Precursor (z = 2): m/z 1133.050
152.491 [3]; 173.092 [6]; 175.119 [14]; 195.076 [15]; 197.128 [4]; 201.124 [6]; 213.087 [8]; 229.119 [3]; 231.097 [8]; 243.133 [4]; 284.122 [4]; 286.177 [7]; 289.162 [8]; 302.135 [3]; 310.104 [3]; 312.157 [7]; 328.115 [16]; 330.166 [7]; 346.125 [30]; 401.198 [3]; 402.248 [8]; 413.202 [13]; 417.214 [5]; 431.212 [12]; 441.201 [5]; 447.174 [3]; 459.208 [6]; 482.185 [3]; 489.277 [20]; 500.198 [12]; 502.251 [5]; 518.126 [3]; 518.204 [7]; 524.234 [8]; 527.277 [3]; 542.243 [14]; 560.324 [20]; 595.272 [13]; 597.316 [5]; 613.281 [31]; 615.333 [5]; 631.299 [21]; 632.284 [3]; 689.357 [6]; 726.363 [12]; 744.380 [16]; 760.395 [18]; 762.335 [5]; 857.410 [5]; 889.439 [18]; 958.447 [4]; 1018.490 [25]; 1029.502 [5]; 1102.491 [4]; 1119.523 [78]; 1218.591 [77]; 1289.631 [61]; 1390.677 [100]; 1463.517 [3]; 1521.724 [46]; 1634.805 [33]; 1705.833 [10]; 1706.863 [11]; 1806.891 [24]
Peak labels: 173.092 int(TA), 175.119 y1, 201.124 int(VT), 213.087 b2-18, 229.119 int(DI), 231.097 b2, 286.177 int(ITA), 289.162 y2, 312.157 int(TDI-18), 328.115 b3-18, 330.166 int(TDI), 346.125 b3, 402.248 y3, 417.214 int(TALM), 431.212 a4, 441.201 b4-18, 459.208 b4, 489.277 y4, 542.243 b5-18, 613.281 b6-18, 631.299 b6, 689.357 y6, 726.363 b7-18, 744.380 b7, 760.395 y7, 857.410 b8-18, 889.439 y8, 958.447 b9-18, 1018.490 y9, 1029.502 b10-18, 1102.491 y10-17, 1119.523 y10, 1218.591 y11, 1289.631 y12, 1390.677 y13, 1521.724 y14, 1634.805 y15, 1705.833 y16, 1806.891 y17
Proposed peptide: ETDITALMTAVTEEAEASLNR, probability 99%
Calculated mass: 2264.0842 Da; Matched intensity: 83%; Source protein: Protein YloV (yloV, O34751); Protein positions: 151-171; Protein's organism: Bacillus subtilis; Neutral mass: 2264.085 Da

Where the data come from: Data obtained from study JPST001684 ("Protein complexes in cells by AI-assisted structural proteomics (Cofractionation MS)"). Origin (species): Bacillus subtilis subsp. subtilis str. 168. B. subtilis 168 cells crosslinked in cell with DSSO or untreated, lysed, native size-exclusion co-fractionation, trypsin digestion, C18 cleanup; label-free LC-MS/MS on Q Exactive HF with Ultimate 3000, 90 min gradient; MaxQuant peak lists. Sample conditions: strain: 168. Digested with trypsin.